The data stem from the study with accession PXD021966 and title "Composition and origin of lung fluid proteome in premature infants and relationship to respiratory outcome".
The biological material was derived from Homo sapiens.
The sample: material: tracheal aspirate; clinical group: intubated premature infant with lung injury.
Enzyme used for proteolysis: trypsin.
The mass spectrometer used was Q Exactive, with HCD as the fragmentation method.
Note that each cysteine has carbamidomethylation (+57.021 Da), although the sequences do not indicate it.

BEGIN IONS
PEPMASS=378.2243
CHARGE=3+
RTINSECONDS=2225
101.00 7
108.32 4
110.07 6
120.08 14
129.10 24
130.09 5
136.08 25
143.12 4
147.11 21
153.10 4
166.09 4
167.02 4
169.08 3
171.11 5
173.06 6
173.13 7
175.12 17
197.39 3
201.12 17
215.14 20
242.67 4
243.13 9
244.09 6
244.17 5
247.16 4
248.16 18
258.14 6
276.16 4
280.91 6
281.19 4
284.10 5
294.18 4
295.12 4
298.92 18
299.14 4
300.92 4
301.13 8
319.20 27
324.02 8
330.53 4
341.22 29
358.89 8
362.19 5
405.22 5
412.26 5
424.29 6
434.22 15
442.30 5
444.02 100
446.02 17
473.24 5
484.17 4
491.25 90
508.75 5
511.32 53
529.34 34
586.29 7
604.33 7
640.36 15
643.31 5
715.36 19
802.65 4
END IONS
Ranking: {"KVLTSLGDATK": "confident, 99%"}
PTMs: none
Theoretical neutral mass: 1131.6499 Da
Matched intensity: 44%
Bonds covered: 7 of 10
Source protein: Hemoglobin subunit gamma-1 (HBG1, P69891)
Position in protein: 67-77
Protein's organism: Homo sapiens
Marked peaks: 147.11 is y1 +K, 248.16 is y2 +T, 319.20 is y3 +A, 434.22 is y4 +D, 491.25 is y5 +G, 604.33 is y6 +L, 442.30 is b4, 529.34 is b5 +S, 129.10 is y1-H2O, 130.09 is y1-NH3, 473.24 is y5-H2O, 424.29 is b4-H2O, 511.32 is b5-H2O, 341.22 is b7-H2O++, 244.09 is internal GDA, 258.14 is internal SLG